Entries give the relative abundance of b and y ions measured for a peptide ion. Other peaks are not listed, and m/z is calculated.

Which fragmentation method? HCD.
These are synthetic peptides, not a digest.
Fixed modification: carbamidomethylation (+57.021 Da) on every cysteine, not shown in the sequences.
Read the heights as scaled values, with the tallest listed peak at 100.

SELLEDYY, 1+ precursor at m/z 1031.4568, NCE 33
mz=182.081 int=6.00 [y1]
mz=217.082 int=81.98 [b2]
mz=330.166 int=100.00 [b3]
mz=345.145 int=11.00 [y2]
mz=443.250 int=17.00 [b4]
mz=572.293 int=5.00 [b5]
mz=687.320 int=4.00 [b6]

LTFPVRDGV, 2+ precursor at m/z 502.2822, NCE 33
mz=215.139 int=13.00 [b2]
mz=321.682 int=37.99 [y6^2+]
mz=395.216 int=7.00 [y7^2+]
mz=446.236 int=5.00 [y4]
mz=545.304 int=11.00 [y5]
mz=642.357 int=100.00 [y6]
mz=789.425 int=39.99 [y7]
mz=890.473 int=12.00 [y8]

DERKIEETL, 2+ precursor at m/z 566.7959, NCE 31
mz=132.102 int=49.00 [y1]
mz=233.150 int=97.02 [y2]
mz=245.077 int=9.00 [b2]
mz=386.203 int=18.01 [b6^2+]
mz=401.178 int=29.00 [b3]
mz=444.761 int=8.00 [y7^2+]
mz=450.725 int=43.99 [b7^2+]
mz=501.249 int=100.00 [b8^2+]
mz=509.282 int=52.98 [y8^2+]
mz=529.273 int=22.00 [b4]
mz=642.357 int=36.01 [b5]
mz=771.400 int=64.01 [b6]
mz=900.442 int=93.02 [b7]
mz=1001.490 int=22.00 [b8]

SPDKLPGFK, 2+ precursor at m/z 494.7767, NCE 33
mz=147.113 int=47.36 [y1]
mz=185.092 int=19.74 [b2]
mz=294.181 int=13.16 [y2]
mz=300.119 int=15.78 [b3]
mz=345.221 int=2.63 [y6^2+]
mz=351.203 int=9.21 [y3]
mz=402.734 int=6.58 [y7^2+]
mz=428.214 int=9.21 [b4]
mz=448.255 int=100.00 [y4]
mz=451.261 int=86.87 [y8^2+]
mz=541.298 int=23.68 [b5]
mz=561.340 int=28.96 [y5]
mz=689.434 int=26.32 [y6]
mz=695.372 int=6.58 [b7]
mz=804.461 int=44.73 [y7]
mz=842.441 int=7.89 [b8]
mz=901.514 int=5.26 [y8]

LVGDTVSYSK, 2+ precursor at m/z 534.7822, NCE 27
mz=147.113 int=1.00 [y1]
mz=213.160 int=52.98 [b2]
mz=234.145 int=3.00 [y2]
mz=270.181 int=3.00 [b3]
mz=385.208 int=2.00 [b4]
mz=397.208 int=3.00 [y3]
mz=478.240 int=4.00 [y9^2+]
mz=484.240 int=8.00 [y4]
mz=583.309 int=3.00 [y5]
mz=684.356 int=7.00 [y6]
mz=799.383 int=4.00 [y7]
mz=856.405 int=100.00 [y8]
mz=955.473 int=11.00 [y9]

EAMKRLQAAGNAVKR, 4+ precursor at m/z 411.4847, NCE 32
mz=175.119 int=61.28 [y1]
mz=201.087 int=9.68 [b2]
mz=201.645 int=9.68 [y3^2+]
mz=237.163 int=16.13 [y4^2+]
mz=294.185 int=4.84 [y5^2+]
mz=303.214 int=100.00 [y2]
mz=322.696 int=12.90 [y6^2+]
mz=358.214 int=14.51 [y7^2+]
mz=393.733 int=16.13 [y8^2+]
mz=395.239 int=17.74 [y11^3+]
mz=402.282 int=58.06 [y3]
mz=429.237 int=1.61 [b7^2+]
mz=437.937 int=35.47 [y12^3+]
mz=457.762 int=1.61 [y9^2+]
mz=464.755 int=3.23 [b8^2+]
mz=473.319 int=27.42 [y4]
mz=481.617 int=27.42 [y13^3+]
mz=490.273 int=6.45 [b14^3+]
mz=500.274 int=4.84 [b9^2+]
mz=505.296 int=12.90 [y14^3+]
mz=514.304 int=1.61 [y10^2+]
mz=528.785 int=6.45 [b10^2+]
mz=585.806 int=9.68 [b11^2+]
mz=587.362 int=8.06 [y5]
mz=592.355 int=4.84 [y11^2+]
mz=621.325 int=3.23 [b12^2+]
mz=644.384 int=22.58 [y6]
mz=656.402 int=9.68 [y12^2+]
mz=715.421 int=6.45 [y7]
mz=786.458 int=4.84 [y8]